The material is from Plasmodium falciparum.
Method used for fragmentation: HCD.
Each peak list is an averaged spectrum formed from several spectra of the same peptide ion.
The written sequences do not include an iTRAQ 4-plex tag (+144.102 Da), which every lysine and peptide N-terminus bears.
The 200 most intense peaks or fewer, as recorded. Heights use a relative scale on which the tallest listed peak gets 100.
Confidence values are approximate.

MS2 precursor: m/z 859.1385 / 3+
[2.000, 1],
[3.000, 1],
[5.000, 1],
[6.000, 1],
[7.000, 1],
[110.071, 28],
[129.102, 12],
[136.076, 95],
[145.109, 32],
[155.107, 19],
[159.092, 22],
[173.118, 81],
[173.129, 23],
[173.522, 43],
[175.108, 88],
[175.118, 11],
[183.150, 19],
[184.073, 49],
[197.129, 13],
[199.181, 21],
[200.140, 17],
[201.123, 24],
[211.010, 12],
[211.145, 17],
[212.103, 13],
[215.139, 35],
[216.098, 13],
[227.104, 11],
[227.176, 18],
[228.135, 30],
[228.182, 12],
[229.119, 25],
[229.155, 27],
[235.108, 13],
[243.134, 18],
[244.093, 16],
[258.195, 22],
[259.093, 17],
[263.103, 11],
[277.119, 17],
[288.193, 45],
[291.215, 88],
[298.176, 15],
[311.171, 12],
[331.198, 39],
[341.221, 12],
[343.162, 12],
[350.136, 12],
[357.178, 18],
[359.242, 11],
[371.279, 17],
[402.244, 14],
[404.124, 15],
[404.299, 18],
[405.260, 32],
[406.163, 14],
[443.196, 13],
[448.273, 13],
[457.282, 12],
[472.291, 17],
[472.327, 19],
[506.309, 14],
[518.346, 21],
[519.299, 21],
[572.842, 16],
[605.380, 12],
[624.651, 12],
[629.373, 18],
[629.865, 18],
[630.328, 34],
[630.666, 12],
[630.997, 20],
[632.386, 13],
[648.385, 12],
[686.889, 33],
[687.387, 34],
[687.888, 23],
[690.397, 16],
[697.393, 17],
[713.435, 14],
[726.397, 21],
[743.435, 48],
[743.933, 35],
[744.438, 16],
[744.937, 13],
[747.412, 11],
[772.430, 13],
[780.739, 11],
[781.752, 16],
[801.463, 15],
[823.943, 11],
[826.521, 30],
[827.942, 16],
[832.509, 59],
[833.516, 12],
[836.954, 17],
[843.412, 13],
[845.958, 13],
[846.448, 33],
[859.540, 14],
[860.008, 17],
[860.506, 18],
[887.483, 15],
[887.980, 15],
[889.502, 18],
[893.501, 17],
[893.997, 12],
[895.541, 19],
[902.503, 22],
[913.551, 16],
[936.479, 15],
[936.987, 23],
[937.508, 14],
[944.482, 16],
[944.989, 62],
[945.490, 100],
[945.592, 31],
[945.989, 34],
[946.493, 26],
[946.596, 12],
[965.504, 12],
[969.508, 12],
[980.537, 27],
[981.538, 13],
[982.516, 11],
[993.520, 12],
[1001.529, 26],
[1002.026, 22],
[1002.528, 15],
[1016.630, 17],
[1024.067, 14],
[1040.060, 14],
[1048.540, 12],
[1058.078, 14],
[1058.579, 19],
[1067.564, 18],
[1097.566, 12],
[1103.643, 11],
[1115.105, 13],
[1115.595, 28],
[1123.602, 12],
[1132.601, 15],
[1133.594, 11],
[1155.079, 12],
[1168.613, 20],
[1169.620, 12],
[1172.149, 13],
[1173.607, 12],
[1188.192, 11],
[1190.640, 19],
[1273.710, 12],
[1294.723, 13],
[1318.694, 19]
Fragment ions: 291.215 -> y1 | 405.260 -> y2 | 519.299 -> y3 | 632.386 -> y4 | 980.537 -> y7 | 1067.564 -> y8 | 1168.613 -> y9 | 258.195 -> b1 | 371.279 -> b2 | 518.346 -> b3 | 605.380 -> b4 | 832.509 -> b6 | 945.592 -> b7 | 1016.630 -> b8 | 1294.723 -> b10 | 136.076 -> imm(Y) | 145.109 -> whole tag | 833.516 -> b6 M+1 | 946.596 -> b7 M+1 | 981.538 -> y7 M+1 | 1169.620 -> y9 M+1
Interpretation: LLFSNLLAYDLTSFNSLNNK
Confidence: 0.99
Mods: only the fixed ones
Order not fixed by the main ion series: N5-L6, Y9-D10, F14-S16